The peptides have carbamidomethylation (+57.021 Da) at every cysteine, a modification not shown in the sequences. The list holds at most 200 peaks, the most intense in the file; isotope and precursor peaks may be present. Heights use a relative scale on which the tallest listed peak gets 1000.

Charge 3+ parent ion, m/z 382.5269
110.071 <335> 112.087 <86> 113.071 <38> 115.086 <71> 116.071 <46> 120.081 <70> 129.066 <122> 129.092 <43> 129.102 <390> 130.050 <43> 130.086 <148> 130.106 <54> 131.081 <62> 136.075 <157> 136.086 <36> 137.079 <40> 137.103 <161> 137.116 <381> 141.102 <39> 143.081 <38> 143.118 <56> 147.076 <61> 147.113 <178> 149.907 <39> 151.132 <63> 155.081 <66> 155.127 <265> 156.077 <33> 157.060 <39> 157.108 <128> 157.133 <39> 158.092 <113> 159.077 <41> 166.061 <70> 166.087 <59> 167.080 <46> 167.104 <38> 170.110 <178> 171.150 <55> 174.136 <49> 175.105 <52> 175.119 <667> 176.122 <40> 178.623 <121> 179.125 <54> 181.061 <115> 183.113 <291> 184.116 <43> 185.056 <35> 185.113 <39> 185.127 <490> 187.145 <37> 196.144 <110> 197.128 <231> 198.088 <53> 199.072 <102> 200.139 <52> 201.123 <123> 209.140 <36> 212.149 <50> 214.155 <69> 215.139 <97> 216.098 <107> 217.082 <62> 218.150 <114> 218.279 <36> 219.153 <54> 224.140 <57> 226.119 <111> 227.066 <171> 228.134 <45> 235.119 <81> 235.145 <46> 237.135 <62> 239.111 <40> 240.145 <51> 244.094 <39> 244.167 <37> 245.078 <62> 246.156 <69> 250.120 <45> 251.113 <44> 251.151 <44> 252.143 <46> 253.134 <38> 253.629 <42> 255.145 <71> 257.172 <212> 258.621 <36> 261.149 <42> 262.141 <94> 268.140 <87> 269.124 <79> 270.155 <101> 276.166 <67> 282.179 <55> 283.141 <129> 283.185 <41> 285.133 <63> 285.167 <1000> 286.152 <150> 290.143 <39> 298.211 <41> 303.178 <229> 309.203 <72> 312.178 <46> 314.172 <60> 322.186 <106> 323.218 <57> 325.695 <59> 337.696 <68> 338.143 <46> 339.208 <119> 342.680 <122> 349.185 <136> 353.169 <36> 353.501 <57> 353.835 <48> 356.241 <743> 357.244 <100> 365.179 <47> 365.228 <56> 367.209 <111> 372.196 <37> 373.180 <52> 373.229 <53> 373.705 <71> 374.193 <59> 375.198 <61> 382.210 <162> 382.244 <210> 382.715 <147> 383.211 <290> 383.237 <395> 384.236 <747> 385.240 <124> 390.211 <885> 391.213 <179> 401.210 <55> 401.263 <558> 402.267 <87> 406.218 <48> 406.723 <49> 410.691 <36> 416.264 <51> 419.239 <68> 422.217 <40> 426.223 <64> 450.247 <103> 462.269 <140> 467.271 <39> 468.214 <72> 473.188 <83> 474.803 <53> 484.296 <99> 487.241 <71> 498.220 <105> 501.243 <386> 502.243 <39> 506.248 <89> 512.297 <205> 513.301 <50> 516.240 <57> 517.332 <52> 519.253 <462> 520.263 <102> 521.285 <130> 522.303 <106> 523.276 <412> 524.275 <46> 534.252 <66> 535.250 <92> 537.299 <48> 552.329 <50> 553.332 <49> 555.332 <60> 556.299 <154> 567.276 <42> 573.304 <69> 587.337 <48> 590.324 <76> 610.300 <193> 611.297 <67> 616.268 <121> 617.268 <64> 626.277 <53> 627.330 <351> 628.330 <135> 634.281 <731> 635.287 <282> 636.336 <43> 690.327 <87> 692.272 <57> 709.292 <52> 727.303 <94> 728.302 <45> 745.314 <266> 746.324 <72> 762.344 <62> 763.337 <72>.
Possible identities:
* RQVQDESQR [firm]
Modified residues: none
Formula: C44H76N18O18
Matched intensity: 38%
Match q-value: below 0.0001
Protein match: Plectin (PLEC, Q15149)
Residues: 1638-1646
Taxon: Homo sapiens
Precursor neutral mass: 1144.559 Da
Order not fixed by the main ion series: R1-Q2
Explained peaks: 175.119 y1, 303.178 y2, 390.211 y3, 519.253 y4, 634.281 y5, 762.344 y6, 285.167 b2, 384.236 b3, 512.297 b4, 157.108 y1-H2O, 158.092 y1-NH3, 286.152 y2-NH3, 372.196 y3-H2O, 373.180 y3-NH3, 501.243 y4-H2O, 616.268 y5-H2O, 745.314 y6-NH3, 268.140 b2-NH3, 367.209 b3-NH3, 610.300 b5-NH3, 257.172 a2, 356.241 a3, 198.088 internal-SQ-H2O, 199.072 internal-ES-H2O, 200.139 internal-QV-CO, 216.098 internal-SQ, 217.082 internal-ES, 227.066 internal-DE-H2O, 228.134 internal-QV, 244.094 internal-QD, 245.078 internal-DE, 112.087 Imm-R-NH3, 176.122 y1 M+1, 357.244 a3 M+1, 385.240 b3 M+1, 391.213 y3 M+1, 502.243 y4-H2O M+1, 513.301 b4 M+1, 617.268 y5-H2O M+1, 635.287 y5 M+1

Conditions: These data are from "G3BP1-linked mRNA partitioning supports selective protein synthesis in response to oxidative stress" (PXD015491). The sample was obtained from Homo sapiens. The sample: strain: PC-3; material: cells; extract: streptavidin pull-down of APEX-biotinylated proteins; silac mix: light empty-vector APEX control and heavy APEX-G3BP1. Digested with trypsin. MS2 spectra: HCD, acquired on Orbitrap Fusion Lumos.